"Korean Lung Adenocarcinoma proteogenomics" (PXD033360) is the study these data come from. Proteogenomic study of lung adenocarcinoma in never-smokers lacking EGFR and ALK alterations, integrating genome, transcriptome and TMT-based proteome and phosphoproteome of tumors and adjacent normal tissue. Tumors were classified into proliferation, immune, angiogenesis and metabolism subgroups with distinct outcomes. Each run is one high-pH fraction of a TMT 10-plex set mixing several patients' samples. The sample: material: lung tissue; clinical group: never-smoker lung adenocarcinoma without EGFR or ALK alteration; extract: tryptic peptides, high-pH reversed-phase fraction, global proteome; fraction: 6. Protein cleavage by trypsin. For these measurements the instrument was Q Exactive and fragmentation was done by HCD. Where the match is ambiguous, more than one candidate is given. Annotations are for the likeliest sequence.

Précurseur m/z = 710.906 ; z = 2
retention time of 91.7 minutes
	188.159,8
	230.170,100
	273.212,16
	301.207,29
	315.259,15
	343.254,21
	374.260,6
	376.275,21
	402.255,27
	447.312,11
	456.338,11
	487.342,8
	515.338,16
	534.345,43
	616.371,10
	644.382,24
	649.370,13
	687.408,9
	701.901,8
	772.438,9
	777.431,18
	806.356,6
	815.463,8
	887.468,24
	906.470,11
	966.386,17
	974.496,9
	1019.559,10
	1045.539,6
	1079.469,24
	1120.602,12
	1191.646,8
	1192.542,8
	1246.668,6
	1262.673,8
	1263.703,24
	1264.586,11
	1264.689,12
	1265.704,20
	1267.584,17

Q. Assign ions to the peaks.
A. intact tag = 230.170 | a1+ = 273.212 | b1+ = 301.207 | a2+ = 374.260 | y1+ = 376.275 | b2+ = 402.255 | y2+ = 447.312 | a3+ = 487.342 | b3+ = 515.338 | y3+ = 534.345 | b4+ = 644.382 | y4+ = 649.370 | p-H2O++ = 701.901 | b5+ = 772.438 | y5+ = 777.431 | b6+ = 887.468 | y6+ = 906.470 | b7+ = 974.496 | y7+ = 1019.559 | b8+ = 1045.539 | y8+ = 1120.602

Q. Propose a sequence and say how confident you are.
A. (tmt)-ATLEQDSAK(tmt) [0.99]

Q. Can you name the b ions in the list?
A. b1, b2, b3, b4, b5, b6, b7 and b8.

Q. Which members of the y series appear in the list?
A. y1, y2, y3, y4, y5, y6, y7 and y8.

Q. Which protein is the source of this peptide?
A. Early endosome antigen 1 (EEA1, Q15075), residues 1085 to 1093.